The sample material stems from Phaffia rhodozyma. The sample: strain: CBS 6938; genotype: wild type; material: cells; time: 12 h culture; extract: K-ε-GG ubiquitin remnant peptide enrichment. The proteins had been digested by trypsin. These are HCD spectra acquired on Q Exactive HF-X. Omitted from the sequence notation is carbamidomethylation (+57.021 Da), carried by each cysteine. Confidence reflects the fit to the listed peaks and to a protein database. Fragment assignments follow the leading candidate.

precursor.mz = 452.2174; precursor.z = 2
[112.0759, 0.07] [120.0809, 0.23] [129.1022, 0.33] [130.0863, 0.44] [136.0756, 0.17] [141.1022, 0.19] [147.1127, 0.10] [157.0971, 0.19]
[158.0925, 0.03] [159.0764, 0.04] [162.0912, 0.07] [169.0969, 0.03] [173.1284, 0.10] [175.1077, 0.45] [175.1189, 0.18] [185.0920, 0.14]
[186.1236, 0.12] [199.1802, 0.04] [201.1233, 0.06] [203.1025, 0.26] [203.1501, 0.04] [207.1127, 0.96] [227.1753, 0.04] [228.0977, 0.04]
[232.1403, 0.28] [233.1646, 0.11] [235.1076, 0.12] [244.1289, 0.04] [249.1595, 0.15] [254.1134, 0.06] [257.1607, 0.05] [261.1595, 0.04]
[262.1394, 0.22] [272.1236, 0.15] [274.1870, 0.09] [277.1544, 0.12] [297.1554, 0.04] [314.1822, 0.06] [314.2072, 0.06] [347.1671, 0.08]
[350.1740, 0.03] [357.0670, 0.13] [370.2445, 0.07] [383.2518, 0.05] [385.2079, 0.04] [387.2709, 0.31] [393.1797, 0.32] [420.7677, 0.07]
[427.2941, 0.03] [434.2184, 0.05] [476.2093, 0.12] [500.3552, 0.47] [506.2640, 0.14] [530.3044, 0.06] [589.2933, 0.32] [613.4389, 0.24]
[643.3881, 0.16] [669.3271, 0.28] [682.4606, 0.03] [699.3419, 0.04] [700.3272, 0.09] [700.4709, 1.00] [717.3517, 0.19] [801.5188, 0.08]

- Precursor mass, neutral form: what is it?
  A neutral mass of 902.420 Da follows from (m/z − 1.00728) × 2.

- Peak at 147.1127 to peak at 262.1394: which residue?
  The separation is 115.0267, consistent with aspartate (D) at residue mass 115.0269.

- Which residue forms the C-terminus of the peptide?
  Residue: lysine (K).

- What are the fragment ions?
  147.11 (y1+) | 262.14 (y2+) | 393.18 (y3+) | 506.26 (y4+) | 669.33 (y5+) | 235.11 (b2+) | 129.10 (y1-H2O+) | 130.09 (y1-NH3+) | 244.13 (y2-H2O+) | 207.11 (a2+) | 120.08 (imm(F)) | 136.08 (imm(Y))

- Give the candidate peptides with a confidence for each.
  SFYIMDK [99%]
Further peaks fit a co-eluting peptide: TTSLILVR (2+, m/z 451.79): 175.12 (y1+) | 203.10 (b2+) | 274.19 (y2+) | 387.27 (y3+) | 500.36 (y4+) | 613.44 (y5+) | 700.47 (y6+) | 801.52 (y7+)